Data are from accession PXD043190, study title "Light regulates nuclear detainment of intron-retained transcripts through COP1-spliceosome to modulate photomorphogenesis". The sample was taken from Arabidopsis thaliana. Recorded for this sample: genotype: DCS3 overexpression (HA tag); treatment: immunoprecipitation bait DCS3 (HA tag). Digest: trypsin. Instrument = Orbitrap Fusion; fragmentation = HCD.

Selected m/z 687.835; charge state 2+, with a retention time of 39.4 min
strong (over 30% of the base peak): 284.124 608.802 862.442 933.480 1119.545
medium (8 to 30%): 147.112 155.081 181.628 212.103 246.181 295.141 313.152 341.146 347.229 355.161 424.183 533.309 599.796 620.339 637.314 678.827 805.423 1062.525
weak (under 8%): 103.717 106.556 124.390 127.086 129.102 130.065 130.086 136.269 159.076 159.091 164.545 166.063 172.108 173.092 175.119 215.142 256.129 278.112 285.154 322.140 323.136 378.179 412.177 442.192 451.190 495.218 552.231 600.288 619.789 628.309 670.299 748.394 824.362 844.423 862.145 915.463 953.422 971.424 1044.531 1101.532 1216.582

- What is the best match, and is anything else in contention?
  1. TGPGEAGGQSWTVK | 0.99

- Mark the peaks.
  - y1, 147.112
- y2, 246.181
- y3, 347.229
- y4, 533.309
- y5, 620.339
- y6, 748.394
- y7, 805.423
- y8, 862.442
- y9, 933.480
- y10, 1062.525
- y11, 1119.545
- y12, 1216.582
- y12(2+), 608.802
- y13(2+), 637.314
- b2, 159.076
- b3, 256.129
- b4, 313.152
- b5, 442.192
- y1-H2O, 129.102
- y1-NH3, 130.086
- y8-H2O, 844.423
- y9-H2O, 915.463
- y11-H2O, 1101.532
- y12-H2O(2+), 599.796
- y12-NH3(2+), 600.288
- y13-H2O(2+), 628.309
- b4-H2O, 295.141
- b5-H2O, 424.183
- b6-H2O, 495.218
- b10-H2O, 824.362
- a4, 285.154
- parent-H2O(2+), 678.827
- int. GP-CO, 127.086
- int. GP, 155.081
- int. GPG, 212.103
- int. PGE, 284.124
- int. GPGE, 341.146
- int. PGEA, 355.161
- immonium W, 159.091

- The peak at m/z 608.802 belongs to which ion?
  What appears at m/z 608.802 is y12(2+), namely the last 12 residues (PGEAGGQSWTVK), charge 2+.

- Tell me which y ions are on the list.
  y1, y2, y3, y4, y5, y6, y7, y8, y9, y10, y11, y12 and y13.

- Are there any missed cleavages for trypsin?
  The peptide contains none.

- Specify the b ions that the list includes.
  b2, b3, b4 and b5.